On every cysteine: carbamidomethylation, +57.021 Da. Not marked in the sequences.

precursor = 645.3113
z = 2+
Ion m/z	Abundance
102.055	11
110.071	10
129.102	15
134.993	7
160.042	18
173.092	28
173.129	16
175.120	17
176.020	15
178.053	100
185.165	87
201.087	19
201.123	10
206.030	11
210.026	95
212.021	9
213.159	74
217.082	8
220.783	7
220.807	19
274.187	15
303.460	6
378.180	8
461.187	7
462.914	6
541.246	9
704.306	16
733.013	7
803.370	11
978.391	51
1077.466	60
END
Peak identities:
y1 +R: 175.120
y2 +V: 274.187
y7^2: 461.187
y8 +G: 978.391
y9 +V: 1077.466
b2 +IV: 213.159
a2: 185.165
imm E: 102.055
Peptide: IVVGCDNEEVR (confidence 0.99)
Mods: only the fixed ones
Molecular formula: C52H88N16O20S
Monoisotopic mass: 1288.6082 Da
Precursor error: -0.1 ppm
Matched intensity: 42%
Bond coverage: 5 of 10
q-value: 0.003
Order not fixed by the main ion series: I1-V2, C5-E9

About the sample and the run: Protein cleavage by trypsin. MS used: Orbitrap Fusion. Peaks come from MaxQuant's processed lists, in which most multiply charged fragments are given as 1+.